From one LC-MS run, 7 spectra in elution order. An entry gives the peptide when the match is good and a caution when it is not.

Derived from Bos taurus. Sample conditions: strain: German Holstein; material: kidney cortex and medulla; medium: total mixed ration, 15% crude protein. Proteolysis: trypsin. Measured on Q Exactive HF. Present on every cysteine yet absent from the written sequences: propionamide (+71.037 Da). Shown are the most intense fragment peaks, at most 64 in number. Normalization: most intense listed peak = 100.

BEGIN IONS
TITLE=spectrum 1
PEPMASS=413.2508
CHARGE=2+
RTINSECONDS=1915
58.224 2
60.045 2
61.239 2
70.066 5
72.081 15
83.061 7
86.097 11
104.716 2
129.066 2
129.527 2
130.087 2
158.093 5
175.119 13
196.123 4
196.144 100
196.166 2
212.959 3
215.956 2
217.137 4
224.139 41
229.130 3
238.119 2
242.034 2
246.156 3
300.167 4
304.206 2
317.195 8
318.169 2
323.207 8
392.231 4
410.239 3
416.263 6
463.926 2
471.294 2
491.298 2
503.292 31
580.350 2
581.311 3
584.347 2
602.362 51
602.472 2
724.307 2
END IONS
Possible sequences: unassigned

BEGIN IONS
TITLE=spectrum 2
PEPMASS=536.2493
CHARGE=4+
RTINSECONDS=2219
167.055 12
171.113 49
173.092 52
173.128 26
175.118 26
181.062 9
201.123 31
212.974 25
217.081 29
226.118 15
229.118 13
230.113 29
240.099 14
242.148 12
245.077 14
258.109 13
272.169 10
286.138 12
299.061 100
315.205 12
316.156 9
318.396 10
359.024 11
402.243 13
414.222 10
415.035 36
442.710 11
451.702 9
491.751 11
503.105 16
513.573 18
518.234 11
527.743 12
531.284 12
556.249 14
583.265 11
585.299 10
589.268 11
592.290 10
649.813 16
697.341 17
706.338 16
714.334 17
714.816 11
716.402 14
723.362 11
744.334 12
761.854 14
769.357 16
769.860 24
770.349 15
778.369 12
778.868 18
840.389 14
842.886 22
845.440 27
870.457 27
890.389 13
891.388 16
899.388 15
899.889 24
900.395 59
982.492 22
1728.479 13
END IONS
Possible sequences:
1) TAGIDEQENW[+15.9949]HEGKENIR (confidence 0.70)
Fragment ions:
173.092 b2
175.118 y1
230.113 b3
242.148 AGI internal
286.138 GID internal
402.243 y3
414.222 y7-H2O^2
491.751 y8^2
531.284 y4
649.813 y10^2
714.334 y11^2
716.402 y6
769.357 y12-H2O^2
769.860 y12-NH3^2
778.369 y12^2
778.868 y12^2 iso1
842.886 y13^2
845.440 y7
891.388 y14-H2O^2
900.395 y14^2
982.492 y8

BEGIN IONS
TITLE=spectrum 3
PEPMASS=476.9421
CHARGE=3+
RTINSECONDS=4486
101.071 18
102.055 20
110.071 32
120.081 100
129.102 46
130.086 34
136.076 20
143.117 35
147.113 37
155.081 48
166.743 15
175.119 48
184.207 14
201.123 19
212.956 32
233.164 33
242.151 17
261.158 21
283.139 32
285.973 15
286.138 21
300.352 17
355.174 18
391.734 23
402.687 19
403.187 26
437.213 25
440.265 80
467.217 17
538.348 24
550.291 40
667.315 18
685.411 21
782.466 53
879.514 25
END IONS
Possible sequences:
1) PGQPGLPPFLLHR (confidence 0.99)
Molecular formula: C68H105N19O15
Precursor mass error: +0.5 ppm
Cleavages seen: 8 of 12
Fragment ions:
101.071 Q immonium
110.071 H immonium
120.081 F immonium
155.081 b2
175.119 y1
261.158 y4-NH3^2
283.139 b3
391.734 y6^2
437.213 b5
440.265 y7^2
538.348 y4
550.291 b6
685.411 y5
782.466 y6
879.514 y7

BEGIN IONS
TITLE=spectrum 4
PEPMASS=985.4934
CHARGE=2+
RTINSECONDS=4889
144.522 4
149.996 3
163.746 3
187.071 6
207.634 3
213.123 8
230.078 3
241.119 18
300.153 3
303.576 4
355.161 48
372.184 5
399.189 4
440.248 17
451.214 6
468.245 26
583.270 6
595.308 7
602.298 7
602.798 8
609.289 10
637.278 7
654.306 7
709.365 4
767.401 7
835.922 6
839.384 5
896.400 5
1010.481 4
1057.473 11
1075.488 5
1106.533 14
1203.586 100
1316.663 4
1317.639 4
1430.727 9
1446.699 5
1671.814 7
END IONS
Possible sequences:
1) DAIPE[+14.0157]NLPPLTADFAEDK (confidence 0.40)
Fragment ions:
187.071 b2
213.123 PE[+14.0157]-CO internal
241.119 PE[+14.0157] internal
300.153 b3
355.161 PE[+14.0157]N internal
468.245 IPE[+14.0157]N internal
595.308 PPLTAD internal
602.298 y11^2
602.798 y11^2 iso1
609.289 y5
637.278 b6-NH3
654.306 b6
767.401 b7
835.922 y15^2
896.400 y8
1106.533 y10
1203.586 y11
1316.663 y12
1430.727 y13

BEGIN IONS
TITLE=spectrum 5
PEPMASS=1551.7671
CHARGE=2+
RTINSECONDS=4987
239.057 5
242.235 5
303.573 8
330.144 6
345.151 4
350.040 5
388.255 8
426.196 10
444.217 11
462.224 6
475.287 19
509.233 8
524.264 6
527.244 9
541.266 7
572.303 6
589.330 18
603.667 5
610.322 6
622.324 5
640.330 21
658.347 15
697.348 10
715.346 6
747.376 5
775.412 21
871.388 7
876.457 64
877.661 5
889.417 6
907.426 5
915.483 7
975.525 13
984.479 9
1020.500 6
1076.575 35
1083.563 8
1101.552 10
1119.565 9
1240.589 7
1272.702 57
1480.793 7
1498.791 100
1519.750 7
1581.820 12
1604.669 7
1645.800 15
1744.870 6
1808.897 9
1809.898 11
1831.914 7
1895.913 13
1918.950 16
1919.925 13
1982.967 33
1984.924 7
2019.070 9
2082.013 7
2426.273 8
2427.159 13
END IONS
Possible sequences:
1) SSSTVTLGCLVSSYM[+15.9949]PEPVTVTWNSGALK selected as M+1 (confidence 0.99)
Molecular formula: C135H217N33O46S2
Cleavages seen: 16 of 28
Fragment ions:
388.255 y4
444.217 b5-H2O
462.224 b5
475.287 y5
572.303 y6-NH3
589.330 y6
658.347 b7-H2O
775.412 y7
876.457 y8
889.417 b9-H2O
907.426 b9
975.525 y9
1020.500 b10
1076.575 y10
1101.552 b11-H2O
1119.565 b11
1272.702 y12
1480.793 y14-H2O
1498.791 y14
1581.820 y15-CH4SO
1645.800 y15
1808.897 y16
1809.898 y16 iso1
1831.914 y17-CH4SO
1895.913 y17
1918.950 y18-CH4SO
1982.967 y18
2082.013 y19

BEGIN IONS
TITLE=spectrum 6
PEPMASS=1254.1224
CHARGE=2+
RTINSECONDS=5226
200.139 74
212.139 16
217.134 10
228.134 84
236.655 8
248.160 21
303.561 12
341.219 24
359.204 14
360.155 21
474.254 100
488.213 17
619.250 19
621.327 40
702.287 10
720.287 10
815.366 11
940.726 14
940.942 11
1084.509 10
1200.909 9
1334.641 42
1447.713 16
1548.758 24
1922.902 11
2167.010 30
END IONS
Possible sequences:
1) NIIPFDQMTIEDLNE[+14.0157]VFPETK (confidence 0.20)
2) NIIPFDQMTIE[+14.0157]DLNEVFPETK (confidence 0.20)
Fragment ions (best match):
200.139 a2
228.134 b2
248.160 y2
341.219 b3
360.155 PFD internal
474.254 y4
488.213 PFDQ internal
619.250 PFDQM internal
621.327 y5
1334.641 y11
1447.713 y12
1548.758 y13
1922.902 y16
2167.010 y18

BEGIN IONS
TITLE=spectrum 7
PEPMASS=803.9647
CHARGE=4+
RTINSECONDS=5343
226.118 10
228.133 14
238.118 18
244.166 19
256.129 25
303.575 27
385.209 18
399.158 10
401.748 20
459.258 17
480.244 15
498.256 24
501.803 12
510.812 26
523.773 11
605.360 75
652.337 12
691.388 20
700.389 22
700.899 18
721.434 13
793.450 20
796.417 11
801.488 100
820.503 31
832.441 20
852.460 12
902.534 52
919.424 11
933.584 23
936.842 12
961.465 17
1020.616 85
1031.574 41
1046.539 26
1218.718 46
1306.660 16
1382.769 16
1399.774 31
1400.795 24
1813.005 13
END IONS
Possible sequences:
1) RPGPLLSVLSPTPLSSPLPGTLETPVPTFLK selected as M+1 (confidence 0.90)
Molecular formula: C150H247N35O42
Cleavages seen: 10 of 30
Fragment ions:
238.118 PGT-H2O internal
256.129 PGT internal
385.209 PLSS internal
401.748 b8-H2O^2
459.258 PTFL internal
498.256 PGTLE internal
501.803 b10-H2O^2
510.812 b10^2
605.360 y5
691.388 y13-H2O^2
700.389 y13^2
721.434 b7
793.450 b16-NH3^2
801.488 y7
820.503 b8
902.534 y8
933.584 b9
1020.616 b10
1031.574 y9
1218.718 b12
1382.769 y13-NH3
1399.774 y13